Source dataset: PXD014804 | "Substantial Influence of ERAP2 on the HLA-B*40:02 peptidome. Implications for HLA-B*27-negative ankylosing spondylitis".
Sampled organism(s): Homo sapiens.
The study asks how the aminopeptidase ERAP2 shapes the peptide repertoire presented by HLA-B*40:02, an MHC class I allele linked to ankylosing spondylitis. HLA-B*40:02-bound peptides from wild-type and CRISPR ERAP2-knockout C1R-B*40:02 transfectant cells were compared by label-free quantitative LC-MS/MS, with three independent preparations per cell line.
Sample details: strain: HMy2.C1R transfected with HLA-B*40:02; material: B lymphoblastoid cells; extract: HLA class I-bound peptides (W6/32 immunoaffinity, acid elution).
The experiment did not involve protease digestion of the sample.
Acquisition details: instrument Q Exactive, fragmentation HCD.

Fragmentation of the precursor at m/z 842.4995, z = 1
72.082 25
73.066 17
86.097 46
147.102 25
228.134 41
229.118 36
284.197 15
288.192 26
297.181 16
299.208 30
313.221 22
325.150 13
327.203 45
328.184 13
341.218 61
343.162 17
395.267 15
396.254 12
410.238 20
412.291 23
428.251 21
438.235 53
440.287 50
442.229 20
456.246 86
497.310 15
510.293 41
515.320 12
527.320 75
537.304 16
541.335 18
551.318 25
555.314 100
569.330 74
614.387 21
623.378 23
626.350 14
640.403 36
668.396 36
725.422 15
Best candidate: VEVGGLLGV
Posterior probability: 95%
Runners-up: none
Molecular formula: C38H67N9O12
Mass error: +1.5 ppm
Explained intensity: 52%
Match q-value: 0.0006
Taxon: Homo sapiens
Observed mass: 841.492 Da
Residues whose order the peaks leave open: V1-E2
Marked peaks: immonium V = 72.082 | immonium L/I = 86.097 | internal-GGL = 228.134 | b2 = 229.118 | internal-GLL = 284.197 | y3 = 288.192 | internal-VGGL = 327.203 | b3 = 328.184 | internal-GGLL = 341.218 | internal-EVGG = 343.162 | b5 = 442.229 | y6 = 515.320 | a6 = 527.320 | b6-H2O = 537.304 | b6 = 555.314 | y7 = 614.387 | a7 = 640.403 | b7 = 668.396 | b8 = 725.422